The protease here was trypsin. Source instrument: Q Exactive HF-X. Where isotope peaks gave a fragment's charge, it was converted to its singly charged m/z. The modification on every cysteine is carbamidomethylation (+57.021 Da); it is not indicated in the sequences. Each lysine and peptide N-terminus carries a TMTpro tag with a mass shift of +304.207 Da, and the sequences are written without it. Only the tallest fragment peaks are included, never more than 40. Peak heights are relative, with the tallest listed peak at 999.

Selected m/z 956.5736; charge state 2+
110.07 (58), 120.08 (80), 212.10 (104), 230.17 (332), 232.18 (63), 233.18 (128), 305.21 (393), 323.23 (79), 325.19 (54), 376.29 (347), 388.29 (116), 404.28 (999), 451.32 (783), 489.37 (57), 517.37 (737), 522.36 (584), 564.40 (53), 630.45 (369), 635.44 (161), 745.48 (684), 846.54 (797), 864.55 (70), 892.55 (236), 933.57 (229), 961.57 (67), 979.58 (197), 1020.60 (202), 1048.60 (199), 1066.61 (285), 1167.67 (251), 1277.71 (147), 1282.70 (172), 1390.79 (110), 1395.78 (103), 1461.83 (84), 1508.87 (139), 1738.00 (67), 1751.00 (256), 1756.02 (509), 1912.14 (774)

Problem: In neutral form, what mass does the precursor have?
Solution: It is 1911.133 Da, since (m/z − 1.00728) × 2 gives that value.

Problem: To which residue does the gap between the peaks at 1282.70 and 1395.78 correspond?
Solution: For a gap of 113.08, the match is leucine or isoleucine (L/I), with residue mass 113.08.

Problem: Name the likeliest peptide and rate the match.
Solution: VLIDFSSPNIAK
Chance of being right: 99%

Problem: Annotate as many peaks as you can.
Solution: 404.28 is b1, 846.54 is y5, 451.32 is y1, 1912.14 is prec, 517.37 is b2, 745.48 is b4, 522.36 is y2, 305.21 is intact tag, 630.45 is b3, 376.29 is a1, 1066.61 is b7, 1167.67 is y8, 892.55 is b5, 933.57 is y6, 1020.60 is y7, 1048.60 is b7-H2O, 979.58 is b6, 1282.70 is y9, 635.44 is y3, 1277.71 is b9, 1508.87 is y11, 1390.79 is b10, 212.10 is internal PN, 1395.78 is y10, 1461.83 is b11, 120.08 is F immonium, 864.55 is a5, 961.57 is b6-H2O, 489.37 is a2, 325.19 is internal PNI

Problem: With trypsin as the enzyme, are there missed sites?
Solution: No site was missed.

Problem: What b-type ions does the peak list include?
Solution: b1, b2, b3, b4, b5, b6, b7, b9, b10 and b11.

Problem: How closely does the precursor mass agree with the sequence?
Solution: The calculated value is m/z 956.5736, and the resulting error is 0.0 ppm.